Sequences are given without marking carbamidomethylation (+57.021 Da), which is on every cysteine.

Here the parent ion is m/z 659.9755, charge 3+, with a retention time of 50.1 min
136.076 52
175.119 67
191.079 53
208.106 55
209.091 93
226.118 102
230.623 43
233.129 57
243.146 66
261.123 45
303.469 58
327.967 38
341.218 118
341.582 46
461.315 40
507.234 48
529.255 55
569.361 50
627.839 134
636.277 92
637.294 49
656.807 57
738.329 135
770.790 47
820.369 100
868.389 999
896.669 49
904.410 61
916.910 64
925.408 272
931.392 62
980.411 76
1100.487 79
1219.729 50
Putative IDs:
1. KNPYYYLREDEATCR - 99%
Matched intensity: 60% | Protein: Fructose-1,6-bisphosphatase class 3 (fbp, A0ABN3ZEW6) | Protein's organism: Bacillus atrophaeus | Observed mass: 1976.905 Da
Peak identities:
136.076 52 immonium Y
175.119 67 y1
191.079 53 ?
208.106 55 ?
209.091 93 ?
226.118 102 b2-NH3
230.623 43 ?
233.129 57 PY-CO internal
243.146 66 b2
261.123 45 PY internal
303.469 58 ?
327.967 38 ?
341.218 118 ?
341.582 46 ?
461.315 40 ?
507.234 48 y4
529.255 55 ?
569.361 50 ?
627.839 134 ?
636.277 92 y5
637.294 49 ?
656.807 57 y10^2
738.329 135 y11^2
770.790 47 ?
820.369 100 ?
868.389 999 y13^2
896.669 49 ?
904.410 61 ?
916.910 64 y14-NH3^2
925.408 272 y14^2
931.392 62 ?
980.411 76 ?
1100.487 79 ?
1219.729 50 ?

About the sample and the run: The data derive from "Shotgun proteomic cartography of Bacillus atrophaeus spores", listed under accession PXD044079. Sample species: Bacillus atrophaeus ATCC 9372. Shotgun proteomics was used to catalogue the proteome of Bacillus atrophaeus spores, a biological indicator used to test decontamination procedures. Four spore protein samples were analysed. Sample conditions: strain: ATCC 9372; material: spores; extract: SDS-PAGE single band, trypsin digest. The digestion used trypsin. Mass spectrometer used: Q Exactive HF.